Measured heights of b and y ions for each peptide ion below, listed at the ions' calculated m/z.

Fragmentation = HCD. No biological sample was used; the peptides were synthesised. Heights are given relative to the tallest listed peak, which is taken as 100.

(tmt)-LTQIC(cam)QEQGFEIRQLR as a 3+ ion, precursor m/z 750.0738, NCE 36
175.119	80	y1
288.203	9	y2
343.254	21	b1
407.748	2	y6 2+
416.262	20	y3
444.302	25	b2
481.283	3	y7 2+
509.793	9	y8 2+
572.363	100	y4
573.823	39	y9 2+
638.344	5	y10 2+
685.447	88	y5
702.373	3	y11 2+
782.387	12	y12 2+
814.489	3	y6
838.929	9	y13 2+
845.475	33	b5
902.960	10	y14 2+
916.980	6	b13 2+
953.484	39	y15 2+
961.558	2	y7
973.534	20	b6
981.009	11	b14 2+
1018.579	8	y8
1037.551	23	b15 2+
1102.576	22	b7
1146.638	5	y9
1230.635	4	b8
1275.680	2	y10
1287.656	4	b9
1434.725	2	b10
1563.770	5	y12
1676.854	1	y13

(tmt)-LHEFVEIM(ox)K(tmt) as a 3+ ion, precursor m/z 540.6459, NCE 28
240.660	5	b2 2+
262.159	13	y2 2+
305.182	45	b3 2+
318.701	29	y3 2+
343.254	3	b1
376.276	51	y1
378.716	96	b4 2+
383.223	3	y4 2+
428.250	40	b5 2+
432.757	5	y5 2+
480.313	16	b2
492.771	100	b6 2+
506.291	2	y6 2+
523.311	73	y2
549.313	9	b7 2+
609.356	31	b3
622.831	4	b8 2+
636.395	35	y3
756.424	24	b4
765.438	35	y4
855.493	18	b5
864.506	4	y5
984.535	18	b6

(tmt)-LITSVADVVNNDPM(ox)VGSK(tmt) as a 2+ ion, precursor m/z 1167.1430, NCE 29
343.254	32	b1
376.276	14	y1
456.338	42	b2
463.308	9	y2
520.329	31	y3
557.386	17	b3
619.398	8	y4
644.418	18	b4
743.486	25	b5
814.524	21	b6
863.486	100	y6
929.551	52	b7
978.513	9	y7
1028.619	39	b8
1092.556	8	y8
1127.687	36	b9
1206.599	21	y9
1305.667	17	y10
1355.773	9	b11
1404.735	15	y11
1470.800	89	b12
1519.762	8	y12
1590.799	14	y13
1689.868	3	y14
1714.888	3	b14
1776.900	4	y15
1813.957	7	b15
1877.948	6	y16

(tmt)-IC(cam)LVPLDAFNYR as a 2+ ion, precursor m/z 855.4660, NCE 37
175.119	19	y1
338.182	6	y2
343.254	34	b1
452.225	3	y3
503.285	45	b2
599.294	4	y4
616.369	60	b3
670.331	100	y5
715.437	80	b4
785.358	4	y6
812.490	1	b5
898.442	2	y7
925.574	3	b6
995.495	60	y8
1040.601	24	b7
1094.563	15	y9
1111.638	9	b8
1207.647	10	y10
1258.707	3	b9
1367.678	29	y11
1372.750	3	b10
1535.813	5	b11

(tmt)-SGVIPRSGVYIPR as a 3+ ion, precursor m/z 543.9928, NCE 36
175.119	33	y1
272.172	25	y2
374.224	17	b2
420.269	25	b6 2+
473.292	100	b3
522.801	17	y9 2+
541.830	33	b9 2+
548.319	25	y4
586.376	75	b4
623.361	100	b10 2+
657.388	17	y12 2+
679.903	50	b11 2+
704.409	25	y6
728.430	25	b12 2+
791.441	58	y7

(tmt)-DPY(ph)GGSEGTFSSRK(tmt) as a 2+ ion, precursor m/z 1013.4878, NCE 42
345.197	100	b1
376.276	19	y1
442.250	3	b2
506.293	1	y7 2+
532.377	2	y2
619.409	3	y3
685.280	2	b3
706.441	3	y4
799.323	1	b5
825.854	1	b13 2+
841.393	5	y13 2+
853.509	3	y5
954.557	3	y6
1011.578	7	y7
1140.621	1	y8
1284.675	2	y10
1341.696	3	y11
1681.778	5	y13

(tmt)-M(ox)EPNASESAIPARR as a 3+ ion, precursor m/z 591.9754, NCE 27
175.119	38	y1
250.159	34	y4 2+
306.701	11	y5 2+
342.219	5	y6 2+
377.206	4	b1
385.735	67	y7 2+
402.257	4	y3
450.257	5	y8 2+
499.310	100	y4
506.248	28	b2
612.394	14	y5
634.839	47	y12 2+
683.431	6	y6
699.360	7	y13 2+
717.344	11	b4
770.463	5	y7
788.381	10	b5
800.404	10	b13 2+
1004.456	9	b7
1162.525	7	b9

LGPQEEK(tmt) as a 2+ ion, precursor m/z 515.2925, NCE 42
376.276	100	y1
430.240	19	y5 2+
505.318	76	y2
634.361	100	y3
762.419	32	y4

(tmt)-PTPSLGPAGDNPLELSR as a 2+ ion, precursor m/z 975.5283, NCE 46
175.119	81	y1
262.151	21	y2
327.223	10	b1
375.235	61	y3
428.271	94	b2
504.278	19	y4
612.355	53	b4
617.362	6	y5
714.414	51	y6
725.440	25	b5
782.461	58	b6
828.457	100	y7
950.551	10	b8
1000.506	5	y9
1122.599	10	b10
1168.596	8	y11
1225.617	8	y12
1236.642	13	b11